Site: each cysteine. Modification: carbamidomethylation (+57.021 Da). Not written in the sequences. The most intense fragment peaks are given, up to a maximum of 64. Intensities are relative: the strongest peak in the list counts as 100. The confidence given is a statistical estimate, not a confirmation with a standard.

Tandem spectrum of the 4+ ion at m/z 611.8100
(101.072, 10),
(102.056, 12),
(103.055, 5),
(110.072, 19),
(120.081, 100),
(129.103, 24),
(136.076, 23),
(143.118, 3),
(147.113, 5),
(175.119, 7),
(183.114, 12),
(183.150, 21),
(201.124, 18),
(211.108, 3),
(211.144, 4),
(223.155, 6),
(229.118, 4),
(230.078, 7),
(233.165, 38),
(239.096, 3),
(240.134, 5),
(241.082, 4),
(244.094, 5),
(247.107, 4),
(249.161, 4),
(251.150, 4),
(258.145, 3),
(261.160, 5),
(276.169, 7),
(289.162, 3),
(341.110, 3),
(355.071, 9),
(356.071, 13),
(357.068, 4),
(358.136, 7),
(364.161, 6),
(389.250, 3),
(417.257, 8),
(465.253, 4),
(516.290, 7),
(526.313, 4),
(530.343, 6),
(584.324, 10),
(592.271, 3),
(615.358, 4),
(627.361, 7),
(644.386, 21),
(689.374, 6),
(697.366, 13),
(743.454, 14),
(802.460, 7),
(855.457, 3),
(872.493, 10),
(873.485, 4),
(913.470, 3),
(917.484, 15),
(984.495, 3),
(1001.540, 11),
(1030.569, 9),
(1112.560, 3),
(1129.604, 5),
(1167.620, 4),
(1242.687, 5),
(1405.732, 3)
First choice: FINDQYEKYLQEEVNINRK as its M+1 isotope
P(correct): 0.55
Other contenders: FIN[Deamidated]DQYEKYLQEEVNINRK, 0.20; FINDQ[Deamidated]YEKYLQEEVNINRK, 0.15
Source protein: Septin-9 (SEPTIN9, Q9UHD8) | Protein's organism: Homo sapiens
Fragment annotation, taking the likeliest candidate: 147.113 y1; 417.257 y3; 530.343 y4; 644.386 y5; 743.454 y6; 872.493 y7; 1001.540 y8; 1129.604 y9; 1242.687 y10; 1405.732 y11; 913.470 y14 2+; 261.160 b2; 129.103 y1-H2O; 627.361 y5-NH3; 855.457 y7-NH3; 1112.560 y9-NH3; 592.271 b9-H2O 2+; 233.165 a2; 201.124 int. EV-CO; 211.108 int. EV-H2O; 229.118 int. EV; 230.078 int. ND; 240.134 int. EK-H2O; 244.094 int. DQ; 258.145 int. EK; 358.136 int. NDQ; 101.072 Imm-Q; 102.056 Imm-E; 120.081 Imm-F; 136.076 Imm-Y

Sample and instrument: The specimen is from Homo sapiens. Recorded for this sample: material: peripheral blood mononuclear cells; treatment: untreated control; extract: cytoplasmic proteins; method: LC-MS/MS, Q Exactive. Protein cleavage by trypsin. Dissociation method: HCD.